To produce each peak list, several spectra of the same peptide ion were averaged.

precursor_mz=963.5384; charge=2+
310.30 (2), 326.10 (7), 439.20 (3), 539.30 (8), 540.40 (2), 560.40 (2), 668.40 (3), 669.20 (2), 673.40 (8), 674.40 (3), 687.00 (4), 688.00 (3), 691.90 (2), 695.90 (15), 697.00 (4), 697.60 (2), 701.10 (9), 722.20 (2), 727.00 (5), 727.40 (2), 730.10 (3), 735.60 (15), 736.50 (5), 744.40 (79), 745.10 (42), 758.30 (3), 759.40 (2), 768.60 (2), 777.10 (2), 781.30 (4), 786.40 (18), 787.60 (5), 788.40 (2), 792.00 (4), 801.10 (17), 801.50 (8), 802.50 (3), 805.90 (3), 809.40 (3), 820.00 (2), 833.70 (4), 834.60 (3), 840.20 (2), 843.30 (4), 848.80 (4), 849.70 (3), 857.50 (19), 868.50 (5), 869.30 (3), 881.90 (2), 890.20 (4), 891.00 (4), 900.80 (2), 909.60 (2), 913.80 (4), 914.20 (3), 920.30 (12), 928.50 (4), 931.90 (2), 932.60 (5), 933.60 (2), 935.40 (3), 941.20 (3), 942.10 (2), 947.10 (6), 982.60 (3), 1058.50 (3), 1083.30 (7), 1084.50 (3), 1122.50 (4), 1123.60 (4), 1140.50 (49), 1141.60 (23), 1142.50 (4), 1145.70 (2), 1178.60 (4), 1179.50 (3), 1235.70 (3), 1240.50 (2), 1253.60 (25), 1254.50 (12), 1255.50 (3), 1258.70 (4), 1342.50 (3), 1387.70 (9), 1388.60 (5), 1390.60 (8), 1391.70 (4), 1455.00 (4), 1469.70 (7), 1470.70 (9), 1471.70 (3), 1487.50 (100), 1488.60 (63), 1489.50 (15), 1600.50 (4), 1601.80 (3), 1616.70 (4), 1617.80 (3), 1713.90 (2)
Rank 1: VILLPHLGTNSLETQYK [0.99]
Calculated monoisotopic mass: 1925.0622 Da
Cleavages seen: 13 of 16
Residues whose order the peaks leave open: V1-I2, T9-N10, Y16-K17
Annotated peaks: 1487.50: y13+; 744.40: y13++; 1488.60: y13+ isotope; 1140.50: y10+; 745.10: b14++; 1253.60: y11+; 1141.60: y10+ isotope; 857.50: y15++; 786.40: b7+; 801.10: y14++; 695.90: y12++; 1254.50: y11+ isotope; 1387.70: b13+; 1470.70: b14-H2O+ or y13-NH3+; 1390.60: y12+; 539.30: y4+; 673.40: b6+; 1083.30: y9+; 1469.70: y13-H2O+; 326.10: b3+; 787.60: b7+ isotope; 1388.60: b13+ isotope; 868.50: y7+; 781.30: y6+; 1391.70: y12+ isotope; 1258.70: b12+; 1616.70: b15+; 1122.50: y10-H2O+; 668.40: y5+; 439.20: b4+; 1058.50: b10+; 1084.50: y9+ isotope; 674.40: b6+ isotope; 1617.80: b15+ isotope; 1713.90: y15+; 1145.70: b11+; 540.40: y4+ isotope

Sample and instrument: Sample: Schizosaccharomyces pombe. The experiment used CID for fragmentation. Low-resolution MS/MS; allow 0.5 m/z on fragment masses.